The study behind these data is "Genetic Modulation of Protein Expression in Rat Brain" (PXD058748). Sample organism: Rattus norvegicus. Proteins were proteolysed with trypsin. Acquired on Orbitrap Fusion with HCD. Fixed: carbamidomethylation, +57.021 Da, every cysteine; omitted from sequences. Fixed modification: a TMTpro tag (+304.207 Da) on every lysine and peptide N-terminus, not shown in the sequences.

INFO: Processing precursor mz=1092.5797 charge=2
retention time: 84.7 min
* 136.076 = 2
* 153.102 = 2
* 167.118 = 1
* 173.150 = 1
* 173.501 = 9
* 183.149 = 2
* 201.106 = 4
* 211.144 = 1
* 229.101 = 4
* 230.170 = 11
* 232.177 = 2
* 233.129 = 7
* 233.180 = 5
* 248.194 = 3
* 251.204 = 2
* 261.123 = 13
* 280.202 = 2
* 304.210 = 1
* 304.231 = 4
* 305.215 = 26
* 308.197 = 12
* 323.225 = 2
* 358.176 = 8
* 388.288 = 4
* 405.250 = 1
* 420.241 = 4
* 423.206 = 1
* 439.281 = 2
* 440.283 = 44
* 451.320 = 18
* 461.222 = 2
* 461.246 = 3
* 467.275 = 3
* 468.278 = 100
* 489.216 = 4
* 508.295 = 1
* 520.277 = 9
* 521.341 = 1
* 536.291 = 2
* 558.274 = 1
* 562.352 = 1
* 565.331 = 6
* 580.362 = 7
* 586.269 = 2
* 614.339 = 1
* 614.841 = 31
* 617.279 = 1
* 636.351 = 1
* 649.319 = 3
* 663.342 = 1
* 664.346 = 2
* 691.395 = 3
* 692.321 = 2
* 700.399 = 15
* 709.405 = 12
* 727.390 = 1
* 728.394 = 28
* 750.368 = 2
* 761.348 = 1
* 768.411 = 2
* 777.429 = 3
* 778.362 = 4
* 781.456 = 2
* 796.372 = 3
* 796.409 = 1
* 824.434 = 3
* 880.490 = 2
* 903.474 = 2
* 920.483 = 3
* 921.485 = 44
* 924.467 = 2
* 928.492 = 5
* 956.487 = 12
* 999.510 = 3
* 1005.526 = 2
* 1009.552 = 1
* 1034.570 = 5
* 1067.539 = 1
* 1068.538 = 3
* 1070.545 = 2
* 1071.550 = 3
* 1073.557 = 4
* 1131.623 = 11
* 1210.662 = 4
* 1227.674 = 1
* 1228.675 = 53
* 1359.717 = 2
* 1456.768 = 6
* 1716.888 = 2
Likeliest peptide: YPYPMPPLPDEEK, secure, 99%
Modifications: only the fixed ones; Formula: C90[13C]14H156N16[15N]4O28S; Calculated monoisotopic mass: 2183.1470 Da; Precursor error: -1.0 ppm; Share of listed intensity explained: 81%; Bonds covered: 12 of 12; Taxon: Rattus norvegicus; Measured neutral mass: 2183.145 Da
Peak labels: {"y1": 451.32, "y2": 580.36, "y3": 709.41, "y4": 824.43, "y5": 921.49, "y6": 1034.57, "y7": 1131.62, "y8": 1228.68, "y8++": 614.84, "y9": 1359.72, "y10": 1456.77, "y12": 1716.89, "b1": 468.28, "b2": 565.33, "b3": 728.39, "b5": 956.49, "y2-H2O": 562.35, "y3-H2O": 691.40, "y5-H2O": 903.47, "y8-H2O": 1210.66, "a1": 440.28, "a3": 700.40, "a5": 928.49, "internal PL-CO": 183.15, "internal PM-CO": 201.11, "internal PL": 211.14, "internal PM": 229.10, "internal PY-CO": 233.13, "internal PY": 261.12, "internal PPL": 308.20, "internal PYP": 358.18, "internal PPLP": 405.25, "internal PMPP": 423.21, "internal PYPM": 489.22, "internal PPLPD": 520.28, "internal PMPPL": 536.29, "internal PYPMP": 586.27, "internal PPLPDE": 649.32, "imm(Y)": 136.08, "whole tag": 305.22}